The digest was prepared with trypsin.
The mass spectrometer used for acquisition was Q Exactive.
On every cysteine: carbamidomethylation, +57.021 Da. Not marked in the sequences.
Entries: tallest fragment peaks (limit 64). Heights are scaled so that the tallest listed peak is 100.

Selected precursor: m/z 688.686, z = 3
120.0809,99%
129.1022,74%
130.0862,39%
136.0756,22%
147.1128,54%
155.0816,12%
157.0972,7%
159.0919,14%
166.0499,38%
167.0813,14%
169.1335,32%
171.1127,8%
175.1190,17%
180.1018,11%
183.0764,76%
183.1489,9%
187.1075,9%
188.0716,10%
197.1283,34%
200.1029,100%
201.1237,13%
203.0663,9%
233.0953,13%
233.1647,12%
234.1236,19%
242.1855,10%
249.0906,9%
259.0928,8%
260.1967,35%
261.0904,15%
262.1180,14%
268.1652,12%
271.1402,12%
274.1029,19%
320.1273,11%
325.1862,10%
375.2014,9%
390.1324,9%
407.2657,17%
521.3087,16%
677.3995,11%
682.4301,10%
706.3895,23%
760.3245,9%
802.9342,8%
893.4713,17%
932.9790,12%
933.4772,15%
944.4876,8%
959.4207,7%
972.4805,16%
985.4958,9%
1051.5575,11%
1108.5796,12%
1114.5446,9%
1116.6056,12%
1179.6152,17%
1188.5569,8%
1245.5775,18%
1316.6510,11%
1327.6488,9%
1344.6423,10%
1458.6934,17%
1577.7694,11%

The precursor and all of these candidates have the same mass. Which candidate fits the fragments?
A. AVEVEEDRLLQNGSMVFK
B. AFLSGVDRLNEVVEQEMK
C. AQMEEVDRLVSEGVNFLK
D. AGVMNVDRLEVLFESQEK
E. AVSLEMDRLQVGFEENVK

Select C (AQMEEVDRLVSEGVNFLK). Matched b and y ions stand at 3 for A, 1 for B, 10 for C, 1 for D and 2 for E.

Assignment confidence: 99%
Assigned peaks: 200.1029 (b2), 120.0809 (immonium F), 183.0764 (b2-NH3), 129.1022 (y1-H2O), 147.1128 (y1), 130.0862 (y1-NH3), 260.1967 (y2), 274.1029 (int(SEG)), 407.2657 (y3), 893.4713 (y8), 521.3087 (y4), 933.4772 (y16²⁺ isotope), 271.1402 (int(GVN)), 932.9790 (y16²⁺), 677.3995 (y6), 242.1855 (y2-H2O), 390.1324 (int(MEE)), 375.2014 (int(NFL)), 802.9342 (y14²⁺), 959.4207 (b8)